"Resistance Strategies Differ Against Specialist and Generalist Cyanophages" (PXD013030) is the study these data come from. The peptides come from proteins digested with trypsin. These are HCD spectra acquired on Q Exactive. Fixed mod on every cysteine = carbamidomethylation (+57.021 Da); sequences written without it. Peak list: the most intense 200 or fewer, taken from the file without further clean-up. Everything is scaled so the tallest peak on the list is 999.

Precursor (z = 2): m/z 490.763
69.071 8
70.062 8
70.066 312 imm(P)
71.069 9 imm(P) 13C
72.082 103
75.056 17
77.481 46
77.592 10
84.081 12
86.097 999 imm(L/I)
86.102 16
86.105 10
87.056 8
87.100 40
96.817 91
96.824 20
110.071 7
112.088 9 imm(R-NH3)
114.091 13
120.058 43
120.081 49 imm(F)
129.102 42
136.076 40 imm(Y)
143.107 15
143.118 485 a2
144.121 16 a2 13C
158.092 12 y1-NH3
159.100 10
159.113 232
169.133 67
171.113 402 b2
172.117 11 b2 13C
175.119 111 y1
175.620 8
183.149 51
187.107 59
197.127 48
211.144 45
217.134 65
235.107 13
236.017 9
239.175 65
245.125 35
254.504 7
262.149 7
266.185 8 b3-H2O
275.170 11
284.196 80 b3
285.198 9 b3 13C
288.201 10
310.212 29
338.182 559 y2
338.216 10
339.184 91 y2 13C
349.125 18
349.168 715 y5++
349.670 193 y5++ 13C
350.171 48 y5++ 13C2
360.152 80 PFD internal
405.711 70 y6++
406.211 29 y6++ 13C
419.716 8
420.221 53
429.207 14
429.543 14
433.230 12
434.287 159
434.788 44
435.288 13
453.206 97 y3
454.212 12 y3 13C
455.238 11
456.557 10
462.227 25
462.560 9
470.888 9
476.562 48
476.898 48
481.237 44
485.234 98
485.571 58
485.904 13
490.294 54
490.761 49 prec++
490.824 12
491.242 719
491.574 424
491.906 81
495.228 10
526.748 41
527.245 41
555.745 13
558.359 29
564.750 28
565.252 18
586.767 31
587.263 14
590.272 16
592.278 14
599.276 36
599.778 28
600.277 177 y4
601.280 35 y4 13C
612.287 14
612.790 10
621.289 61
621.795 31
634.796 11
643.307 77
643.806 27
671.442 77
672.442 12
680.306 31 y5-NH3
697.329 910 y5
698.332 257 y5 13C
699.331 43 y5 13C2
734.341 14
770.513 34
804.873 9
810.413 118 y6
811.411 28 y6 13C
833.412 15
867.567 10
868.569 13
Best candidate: GILPFDYR - high, 99%
Chemical formula: C47H69N11O12; Backbone bonds with an ion: 6 of 7; Order not shown by the fragments: G1-I2
Likely co-fragmented peptide: IPVLAVIGAK (2+, m/z 490.83): b2 = 211.144, y3 = 275.170, b3 = 310.212, y6 = 558.359, y7 = 671.442, y8 = 770.513, y9 = 867.567